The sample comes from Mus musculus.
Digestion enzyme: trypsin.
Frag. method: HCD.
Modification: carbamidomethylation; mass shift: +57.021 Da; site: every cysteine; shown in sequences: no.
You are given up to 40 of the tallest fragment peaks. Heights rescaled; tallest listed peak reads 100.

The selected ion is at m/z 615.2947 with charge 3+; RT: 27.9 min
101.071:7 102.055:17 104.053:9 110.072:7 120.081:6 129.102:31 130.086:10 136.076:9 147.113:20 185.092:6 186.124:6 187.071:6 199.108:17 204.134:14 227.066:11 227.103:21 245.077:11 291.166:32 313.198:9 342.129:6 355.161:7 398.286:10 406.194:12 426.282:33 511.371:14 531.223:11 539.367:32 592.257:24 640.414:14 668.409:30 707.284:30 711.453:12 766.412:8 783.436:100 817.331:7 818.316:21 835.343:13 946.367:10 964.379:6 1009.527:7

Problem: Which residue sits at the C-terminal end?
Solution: That is lysine (K).

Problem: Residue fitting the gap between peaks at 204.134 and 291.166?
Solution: That is a gap of 87.032, so it matches serine (S) (residue mass 87.032).

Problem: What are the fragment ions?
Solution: 147.113 (y1), 204.134 (y2), 291.166 (y3), 406.194 (y4), 592.257 (y6), 707.284 (y7), 835.343 (y8), 964.379 (y9), 531.223 (y10^2+), 313.198 (b3), 426.282 (b4), 539.367 (b5), 668.409 (b6), 783.436 (b7), 1009.527 (b9), 129.102 (y1-H2O), 130.086 (y1-NH3), 186.124 (y2-H2O), 817.331 (y8-H2O), 818.316 (y8-NH3), 946.367 (y9-H2O), 766.412 (b7-NH3), 398.286 (a4), 511.371 (a5), 640.414 (a6), 187.071 (internal GE), 199.108 (internal PE-CO), 227.066 (internal ED-H2O), 227.103 (internal PE), 245.077 (internal ED), 342.129 (internal EDP), 355.161 (internal PEQ), 101.071 (immonium Q), 102.055 (immonium E)

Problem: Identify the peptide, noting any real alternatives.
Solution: RGVLLEDPEQDGEDSGK [almost certain]